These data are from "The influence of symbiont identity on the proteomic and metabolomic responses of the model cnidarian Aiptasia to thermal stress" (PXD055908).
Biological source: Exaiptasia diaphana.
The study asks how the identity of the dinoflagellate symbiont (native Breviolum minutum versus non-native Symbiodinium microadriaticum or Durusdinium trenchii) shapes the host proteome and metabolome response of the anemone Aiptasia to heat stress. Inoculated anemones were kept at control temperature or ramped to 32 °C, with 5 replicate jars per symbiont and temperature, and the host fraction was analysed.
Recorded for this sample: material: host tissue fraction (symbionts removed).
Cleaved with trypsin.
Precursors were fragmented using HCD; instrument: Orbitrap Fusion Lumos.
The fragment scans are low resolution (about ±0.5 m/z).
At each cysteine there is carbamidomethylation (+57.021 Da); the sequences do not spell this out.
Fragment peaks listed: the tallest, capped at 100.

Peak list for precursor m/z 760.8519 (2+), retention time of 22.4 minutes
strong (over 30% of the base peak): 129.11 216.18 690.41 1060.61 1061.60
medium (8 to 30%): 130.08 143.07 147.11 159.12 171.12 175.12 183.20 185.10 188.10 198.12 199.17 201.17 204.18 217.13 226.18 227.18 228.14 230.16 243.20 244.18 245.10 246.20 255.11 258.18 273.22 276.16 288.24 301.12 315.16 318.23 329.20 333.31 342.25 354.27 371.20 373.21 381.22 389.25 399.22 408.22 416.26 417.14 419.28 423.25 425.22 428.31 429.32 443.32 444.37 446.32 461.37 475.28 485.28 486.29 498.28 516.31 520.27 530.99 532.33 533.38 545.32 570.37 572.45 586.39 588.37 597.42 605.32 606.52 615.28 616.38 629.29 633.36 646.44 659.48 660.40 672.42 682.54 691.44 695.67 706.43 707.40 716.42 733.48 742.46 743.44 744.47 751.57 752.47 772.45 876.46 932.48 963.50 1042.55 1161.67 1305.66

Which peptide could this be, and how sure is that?
1. NTGSTPSWGTGPSGSK, 0.99

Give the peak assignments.
| m/z | ion |
|---|---|
| 147.11 | y1 |
| 475.28 | y5 |
| 532.33 | y6 |
| 633.36 | y7 |
| 690.41 | y8 |
| 876.46 | y9 |
| 963.50 | y10 |
| 1060.61 | y11 |
| 530.99 | y11++ |
| 1161.67 | y12 |
| 1305.66 | y14 |
| 216.18 | b2 |
| 273.22 | b3 |
| 461.37 | b5 |
| 129.11 | y1-H2O |
| 672.42 | y8-H2O |
| 1042.55 | y11-H2O |
| 198.12 | b2-H2O |
| 199.17 | b2-NH3 |
| 255.11 | b3-H2O |
| 342.25 | b4-H2O |
| 443.32 | b5-H2O |
| 188.10 | a2 |
| 159.12 | immonium W |
| 533.38 | y6 M+1 |
| 691.44 | y8 M+1 |
| 1061.60 | y11 M+1 |

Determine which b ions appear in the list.
b2, b3 and b5.